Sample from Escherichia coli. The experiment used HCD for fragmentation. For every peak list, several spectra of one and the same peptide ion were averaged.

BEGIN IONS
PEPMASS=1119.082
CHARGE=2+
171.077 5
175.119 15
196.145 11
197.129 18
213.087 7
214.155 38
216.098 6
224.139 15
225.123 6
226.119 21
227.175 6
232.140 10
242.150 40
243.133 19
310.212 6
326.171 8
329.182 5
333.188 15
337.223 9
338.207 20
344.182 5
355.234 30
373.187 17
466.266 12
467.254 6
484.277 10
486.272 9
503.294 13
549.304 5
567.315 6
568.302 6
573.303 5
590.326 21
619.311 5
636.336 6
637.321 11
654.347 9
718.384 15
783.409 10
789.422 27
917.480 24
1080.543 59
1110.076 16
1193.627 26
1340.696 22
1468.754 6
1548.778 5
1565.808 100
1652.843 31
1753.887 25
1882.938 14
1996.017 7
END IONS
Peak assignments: 175.119 -> y1; 214.155 -> a2; 216.098 -> int QS; 224.139 -> b2-H2O; 225.123 -> b2-NH3; 226.119 -> int PQ; 227.175 -> int LL; 232.140 -> y2; 242.150 -> b2; 243.133 -> int LE; 326.171 -> int LET-H2O; 329.182 -> int GLTG; 333.188 -> y3; 337.223 -> b3-H2O; 338.207 -> b3-NH3; 344.182 -> int LET; 355.234 -> b3; 373.187 -> int PQF; 466.266 -> b4-H2O; 467.254 -> b4-NH3; 484.277 -> b4; 486.272 -> y5-NH3; 503.294 -> y5; 567.315 -> b5-H2O; 568.302 -> b5-NH3; 573.303 -> y6-NH3; 590.326 -> y6; 654.347 -> b6-H2O; 718.384 -> y7; 783.409 -> y14^2; 789.422 -> y8; 917.480 -> y9; 1080.543 -> y10; 1110.076 -> p-H2O^2; 1193.627 -> y11; 1340.696 -> y12; 1468.754 -> y13; 1548.778 -> y14-NH3; 1565.808 -> y14; 1652.843 -> y15; 1753.887 -> y16; 1882.938 -> y17; 1996.017 -> y18
Putative peptide: QLLETSPQFIYQAQSGLTGR - 0.99
Modifications: none
Chemical formula: C99H157N27O32
Theoretical neutral mass: 2236.1488 Da
Matched intensity: 91%
Taxon: Escherichia coli
Residues whose order the peaks leave open: Q1-L2, G16-L17